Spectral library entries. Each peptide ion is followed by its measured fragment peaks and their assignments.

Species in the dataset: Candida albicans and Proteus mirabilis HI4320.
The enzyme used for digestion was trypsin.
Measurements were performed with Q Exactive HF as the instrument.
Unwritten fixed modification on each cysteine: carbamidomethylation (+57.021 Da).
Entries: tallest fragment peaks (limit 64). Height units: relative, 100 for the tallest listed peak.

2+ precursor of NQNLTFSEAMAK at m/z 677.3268
(120.081 31) <immonium F>, (127.087 13), (129.103 42) <y1-H2O>, (130.087 27) <y1-NH3>, (132.077 67), (136.076 22)
(147.113 46) <y1>, (175.119 18), (184.072 13), (185.166 32), (187.109 96), (193.481 10)
(209.056 30), (213.158 11), (215.103 100), (217.082 10), (218.150 41) <y2>, (218.694 15)
(226.082 60) <b2-NH3>, (228.133 15), (234.147 24), (243.109 70) <b2>, (276.168 25), (277.160 13)
(288.120 19) <SEA internal>, (311.172 10), (314.172 32), (323.098 21), (338.184 12), (340.125 23) <b3-NH3>
(348.120 12), (349.190 18) <y3>, (357.151 28) <b3>, (420.229 36) <y4>, (435.189 12) <FSEA internal>, (450.222 14)
(511.212 10), (519.228 11), (549.272 17) <y5>, (610.250 17), (613.306 18), (636.305 36) <y6>
(738.313 21), (783.365 32) <y7>, (884.414 34) <y8>, (885.406 14), (926.371 32), (927.388 14)
Confidence: 0.99

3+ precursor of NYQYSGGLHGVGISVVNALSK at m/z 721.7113
(120.081 6), (129.103 20) <y1-H2O>, (130.086 11) <y1-NH3>, (136.076 100) <immonium Y>, (141.103 6), (143.117 4) <GL-CO internal>
(146.060 20), (147.113 15) <y1>, (169.098 6), (171.113 6) <GL internal>, (181.097 7), (183.150 5)
(185.129 6) <AL internal>, (186.087 4) <NA internal>, (188.071 7), (191.081 8), (194.129 8), (195.088 6) <HG internal>
(199.181 6), (202.083 5) <SGG internal>, (211.145 5), (214.119 10) <VN internal>, (216.135 8) <y2-H2O>, (218.153 6)
(227.176 5), (233.092 25), (234.145 39) <y2>, (246.124 5), (247.108 10), (250.119 88) <a2>
(261.087 6) <b2-NH3>, (264.135 6) <YQ-CO internal>, (275.102 5), (278.113 15) <b2>, (285.156 8) <VNA internal>, (292.129 9) <YQ internal>
(299.173 4) <NAL internal>, (302.114 5), (342.202 8), (343.200 4), (347.228 14) <y3>, (372.121 7)
(388.158 4) <b3-H2O>, (389.147 9) <b3-NH3>, (406.170 15) <b3>, (418.267 9) <y4>, (471.254 6), (476.177 4)
(532.310 20) <y5>, (562.296 8), (587.298 4), (615.290 7), (631.374 12) <y6>, (632.365 5) <y13-NH3²⁺>
(817.477 11) <y8>, (818.453 4), (939.436 5), (941.469 4), (986.506 8), (987.556 15)
(988.586 7), (1143.660 9) <y12>, (1220.630 4), (1280.736 5) <y13>
Confidence: 0.99

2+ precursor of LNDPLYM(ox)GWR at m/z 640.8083
(120.081 18), (127.087 14), (129.102 76), (130.087 21), (136.076 16) <immonium Y>, (141.102 12)
(147.113 31), (155.082 16), (158.093 9) <y1-NH3>, (175.119 24) <y1>, (183.113 32), (183.149 31)
(199.181 8), (200.139 10) <a2>, (211.108 17) <b2-NH3>, (211.145 17), (213.087 7), (217.133 25)
(223.156 9), (228.134 28) <b2>, (230.078 15), (242.188 7), (245.129 15), (251.151 24)
(260.197 28), (302.151 10), (326.135 10) <b3-NH3>, (343.161 14) <b3>, (344.170 10) <y2-NH3>, (364.236 19)
(366.178 16), (373.283 14), (395.191 8), (418.221 19) <y3>, (423.186 12) <b4-NH3>, (440.756 9)
(454.755 12), (473.240 11), (479.262 17), (501.259 23) <y4-CH4SO>, (510.339 11), (530.261 8)
(543.330 9), (565.257 13) <y4>, (592.347 16), (623.424 11), (658.357 15), (664.321 41) <y5-CH4SO>
(723.384 12), (728.316 27) <y5>, (738.451 14), (771.441 46), (777.406 24) <y6-CH4SO>, (780.405 10)
(841.401 18) <y6>, (851.536 10), (874.457 100) <y7-CH4SO>, (893.489 9), (908.497 20), (938.450 15) <y7>
(989.473 14), (990.492 9), (1021.568 8), (1152.681 7)
Confidence: 0.99

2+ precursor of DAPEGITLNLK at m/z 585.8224
(120.081 42), (129.102 81) <y1-H2O>, (130.065 22), (130.087 39) <y1-NH3>, (136.076 100), (140.070 15)
(141.066 16), (143.118 75), (147.113 49) <y1>, (155.081 16), (158.092 19), (159.076 59) <a2>
(171.113 43), (173.129 29), (175.119 74), (183.149 29), (185.128 24), (185.164 17)
(187.073 22) <b2>, (192.260 13), (197.129 22), (199.107 86), (200.139 19), (201.125 24)
(205.097 18), (211.143 21), (215.139 26), (217.501 20), (225.124 15), (227.102 51)
(228.135 31), (240.135 17), (243.136 17), (255.145 17), (260.197 59) <y2>, (267.115 71)
(268.167 19), (272.161 22) <GIT internal>, (274.118 34), (284.125 45) <b3>, (292.130 20), (302.816 34)
(314.169 20), (315.129 16), (329.184 24) <TLN internal>, (339.167 38), (355.169 14), (357.212 19) <y3-NH3>
(368.159 15), (369.214 16), (374.239 35) <y3>, (383.244 18), (426.252 20), (442.266 22) <ITLN internal>
(459.265 16), (460.272 30), (487.333 17), (573.358 19), (588.372 35) <y5>, (675.327 19)
(754.369 15), (758.467 61), (887.495 47), (888.510 28)
Confidence: 0.99

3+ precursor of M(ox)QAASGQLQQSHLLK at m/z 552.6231
(120.081 29), (129.066 27), (129.102 100) <y1-H2O>, (130.086 80) <y1-NH3>, (136.075 40), (147.113 100) <y1>
(157.097 17), (159.077 16), (165.069 84), (175.119 31), (183.149 17), (186.087 28)
(195.076 16), (197.128 22), (199.107 29), (212.103 29) <b2-CH4SO>, (219.113 30), (225.098 22)
(237.124 15), (238.082 22), (242.149 15), (247.108 14), (251.149 22), (259.073 31) <b2-NH3>
(260.197 37) <y2>, (261.156 18), (267.114 18), (270.192 14), (273.118 26) <SGQ internal>, (276.101 63) <b2>
(283.110 31), (283.140 24) <b3-CH4SO>, (311.105 18), (319.110 34), (321.156 14), (336.130 15)
(338.183 38) <SHL internal>, (344.159 14) <QQS internal>, (347.140 56) <b3>, (348.188 26), (353.156 19) <QSH internal>, (364.165 40)
(373.282 26) <y3>, (382.141 23), (418.177 30) <b4>, (436.195 15), (464.186 32), (466.240 19) <QSHL internal>
(480.330 23), (498.231 18) <b6-CH4SO>, (510.341 28) <y4>, (515.158 19), (574.305 28), (577.274 33)
(579.255 16), (597.372 38) <y5>, (623.313 25), (707.395 22), (708.398 32) <y6-NH3>, (725.432 34) <y6>
(779.487 19), (836.465 34) <y7-NH3>, (853.483 30) <y7>, (966.585 25) <y8>
Confidence: 0.99